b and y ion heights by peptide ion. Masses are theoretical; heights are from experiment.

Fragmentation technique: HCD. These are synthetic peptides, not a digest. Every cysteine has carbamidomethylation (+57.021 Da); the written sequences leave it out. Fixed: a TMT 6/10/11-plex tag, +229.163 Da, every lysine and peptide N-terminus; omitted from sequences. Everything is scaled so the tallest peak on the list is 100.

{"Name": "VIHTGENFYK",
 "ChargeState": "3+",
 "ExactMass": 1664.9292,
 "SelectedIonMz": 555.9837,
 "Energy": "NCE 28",
 "data": [[270.173, 1, "y2 2+"], [290.194, 23, "b3 2+"], [329.239, 5, "b1"], [340.718, 19, "b4 2+"], [343.707, 3, "y3 2+"], [369.229, 17, "b5 2+"], [376.276, 48, "y1"], [400.729, 1, "y4 2+"], [433.750, 47, "b6 2+"], [442.323, 19, "b2"], [490.772, 83, "b7 2+"], [539.339, 100, "y2"], [564.306, 56, "b8 2+"], [579.382, 37, "b3"], [612.814, 3, "y8 2+"], [645.838, 7, "b9 2+"], [680.429, 5, "b4"], [686.407, 34, "y3"], [737.451, 2, "b5"], [800.450, 26, "y4"], [866.493, 5, "b6"], [929.493, 6, "y5"], [980.536, 1, "b7"], [986.514, 12, "y6"], [1087.562, 3, "y7"]]}

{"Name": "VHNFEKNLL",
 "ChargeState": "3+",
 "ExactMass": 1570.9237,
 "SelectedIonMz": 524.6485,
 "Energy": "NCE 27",
 "data": [[132.102, 2, "y1"], [233.652, 16, "b2 2+"], [245.186, 10, "y2"], [290.674, 100, "b3 2+"], [329.239, 12, "b1"], [359.229, 4, "y3"], [364.208, 57, "b4 2+"], [428.729, 47, "b5 2+"], [466.298, 69, "b2"], [496.803, 4, "y6 2+"], [580.340, 20, "b3"], [607.358, 35, "b6 2+"], [664.380, 27, "b7 2+"], [716.487, 33, "y4"], [720.922, 2, "b8 2+"], [727.409, 4, "b4"], [845.529, 29, "y5"], [856.451, 2, "b5"], [992.598, 8, "y6"]]}

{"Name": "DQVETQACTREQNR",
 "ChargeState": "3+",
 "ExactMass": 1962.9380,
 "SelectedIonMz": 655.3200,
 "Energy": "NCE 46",
 "data": [[175.119, 42, "y1"], [289.162, 7, "y2"], [345.197, 48, "b1"], [402.210, 5, "y6 2+"], [417.220, 19, "y3"], [473.256, 100, "b2"], [546.263, 19, "y4"], [572.324, 51, "b3"], [632.297, 4, "y10 2+"], [701.367, 42, "b4"], [702.364, 23, "y5"], [802.414, 12, "b5"], [803.412, 6, "y6"], [810.381, 6, "y13 2+"], [930.473, 7, "b6"]]}

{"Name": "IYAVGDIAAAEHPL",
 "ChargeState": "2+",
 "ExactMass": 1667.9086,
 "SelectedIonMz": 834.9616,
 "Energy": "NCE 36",
 "data": [[229.155, 61, "y2"], [343.254, 24, "b1"], [366.214, 13, "y3"], [506.318, 17, "b2"], [566.293, 2, "y5"], [577.355, 34, "b3"], [637.330, 2, "y6"], [676.423, 32, "b4"], [708.367, 1, "y7"], [720.888, 10, "b12 2+"], [733.445, 8, "b5"], [769.414, 2, "b13 2+"], [821.452, 2, "y8"], [848.472, 100, "b6"], [961.556, 28, "b7"], [993.500, 1, "y10"], [1032.593, 29, "b8"], [1103.630, 23, "b9"], [1174.667, 23, "b10"], [1303.710, 31, "b11"], [1440.768, 2, "b12"]]}

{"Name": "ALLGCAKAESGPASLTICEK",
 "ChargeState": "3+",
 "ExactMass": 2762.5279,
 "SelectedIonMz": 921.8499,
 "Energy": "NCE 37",
 "data": [[301.207, 86, "b1"], [333.178, 2, "y3 2+"], [376.276, 81, "y1"], [414.291, 88, "b2"], [505.318, 36, "y2"], [527.375, 54, "b3"], [584.397, 19, "b4"], [586.865, 51, "b7 2+"], [622.383, 30, "b8 2+"], [665.349, 100, "y3"], [686.905, 72, "b9 2+"], [730.421, 37, "b10 2+"], [744.428, 22, "b5"], [758.932, 52, "b11 2+"], [778.433, 44, "y4"], [807.458, 11, "b12 2+"], [815.465, 16, "b6"], [842.976, 43, "b13 2+"], [879.481, 63, "y5"], [886.492, 56, "b14 2+"], [943.034, 23, "b15 2+"], [975.043, 10, "y14 2+"], [992.565, 23, "y6"], [993.558, 36, "b16 2+"], [1010.561, 10, "y15 2+"], [1050.100, 6, "b17 2+"], [1079.597, 31, "y7"], [1090.576, 11, "y16 2+"], [1119.087, 31, "y17 2+"], [1130.116, 5, "b18 2+"], [1150.634, 10, "y8"], [1172.723, 11, "b7"], [1175.629, 23, "y18 2+"], [1194.637, 5, "b19 2+"], [1232.171, 15, "y19 2+"], [1243.760, 6, "b8"], [1247.687, 25, "y9"], [1304.708, 81, "y10"], [1372.802, 9, "b9"], [1391.740, 26, "y11"], [1459.834, 6, "b10"], [1516.856, 5, "b11"], [1520.783, 11, "y12"], [1591.820, 14, "y13"], [1684.946, 5, "b13"]]}

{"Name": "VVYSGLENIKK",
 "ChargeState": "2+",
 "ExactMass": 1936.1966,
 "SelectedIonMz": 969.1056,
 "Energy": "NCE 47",
 "data": [[329.239, 100, "b1"], [376.276, 22, "y1"], [428.307, 46, "b2"], [591.370, 17, "b3"], [678.402, 10, "b4"], [733.534, 9, "y2"], [735.424, 12, "b5"], [846.618, 3, "y3"], [848.508, 6, "b6"], [960.661, 2, "y4"], [977.551, 5, "b7"], [1091.593, 5, "b8"]]}

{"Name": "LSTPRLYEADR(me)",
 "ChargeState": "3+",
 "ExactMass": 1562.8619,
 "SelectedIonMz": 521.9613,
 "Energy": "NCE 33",
 "data": [[189.135, 96, "y1"], [304.162, 3, "y2"], [334.156, 3, "y5 2+"], [343.254, 8, "b1"], [375.199, 24, "y3"], [390.698, 1, "y6 2+"], [392.748, 27, "b5 2+"], [430.286, 8, "b2"], [449.290, 2, "b6 2+"], [504.241, 23, "y4"], [517.275, 14, "y8 2+"], [530.821, 4, "b7 2+"], [531.334, 35, "b3"], [567.799, 1, "y9 2+"], [595.343, 25, "b8 2+"], [611.315, 15, "y10 2+"], [630.861, 9, "b9 2+"], [667.305, 24, "y5"], [688.375, 100, "b10 2+"], [780.389, 17, "y6"], [1221.622, 2, "y10"]]}

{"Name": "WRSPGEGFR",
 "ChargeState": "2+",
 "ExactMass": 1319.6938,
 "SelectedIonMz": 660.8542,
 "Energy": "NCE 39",
 "data": [[175.119, 100, "y1"], [283.140, 1, "y5 2+"], [322.187, 7, "y2"], [331.666, 2, "y6 2+"], [379.209, 51, "y3"], [407.232, 2, "b5 2+"], [416.250, 26, "b1"], [453.233, 3, "y8 2+"], [471.753, 8, "b6 2+"], [500.264, 5, "b7 2+"], [508.251, 3, "y4"], [565.273, 5, "y5"], [572.351, 14, "b2"], [573.798, 2, "b8 2+"], [659.383, 2, "b3"], [662.326, 30, "y6"], [749.358, 25, "y7"], [813.457, 2, "b5"], [942.500, 10, "b6"], [999.521, 4, "b7"]]}

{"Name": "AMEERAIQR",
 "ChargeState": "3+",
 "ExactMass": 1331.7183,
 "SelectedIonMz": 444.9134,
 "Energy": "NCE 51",
 "data": [[175.119, 89, "y1"], [301.207, 100, "b1"], [303.178, 21, "y2"], [322.204, 2, "y5 2+"], [386.725, 2, "y6 2+"], [416.262, 14, "y3"], [423.721, 18, "b5 2+"], [432.248, 48, "b2"], [459.239, 3, "b6 2+"], [487.299, 27, "y4"], [561.290, 29, "b3"], [690.333, 12, "b4"]]}

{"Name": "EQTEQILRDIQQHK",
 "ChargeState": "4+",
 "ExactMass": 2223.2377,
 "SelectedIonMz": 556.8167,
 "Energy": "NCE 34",
 "data": [[257.171, 52, "y2 2+"], [321.200, 6, "y3 2+"], [359.213, 7, "b1"], [376.276, 100, "y1"], [385.230, 2, "y4 2+"], [441.772, 20, "y5 2+"], [487.271, 18, "b2"], [499.285, 3, "y6 2+"], [503.302, 11, "y10 3+"], [513.335, 66, "y2"], [546.316, 8, "y11 3+"], [577.336, 7, "y7 2+"], [588.319, 21, "b3"], [614.348, 2, "b8 2+"], [616.997, 8, "b13 3+"], [622.685, 3, "y13 3+"], [633.878, 24, "y8 2+"], [641.393, 14, "y3"], [671.862, 71, "b9 2+"], [717.362, 23, "b4"], [728.404, 36, "b10 2+"], [754.449, 18, "y10 2+"], [792.433, 76, "b11 2+"], [818.970, 3, "y11 2+"], [845.420, 14, "b5"], [856.462, 47, "b12 2+"], [869.494, 3, "y12 2+"]]}

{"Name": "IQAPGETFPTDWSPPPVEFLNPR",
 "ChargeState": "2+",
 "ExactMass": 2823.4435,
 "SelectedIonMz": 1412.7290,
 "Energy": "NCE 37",
 "data": [[175.119, 4, "y1"], [272.172, 15, "y2"], [343.254, 46, "b1"], [386.215, 6, "y3"], [471.313, 100, "b2"], [499.299, 4, "y4"], [542.350, 64, "b3"], [639.403, 1, "b4"], [646.367, 19, "y5"], [696.424, 4, "b5"], [775.410, 4, "y6"], [825.467, 17, "b6"], [926.514, 16, "b7"], [971.531, 7, "y8"], [1068.584, 12, "y9"], [1073.583, 14, "b8"], [1165.636, 43, "y10"], [1252.668, 12, "y11"], [1386.710, 9, "b11"], [1438.748, 25, "y12"], [1553.775, 2, "y13"], [1572.790, 1, "b12"], [1659.822, 3, "b13"], [1751.875, 6, "y15"], [1898.944, 1, "y16"]]}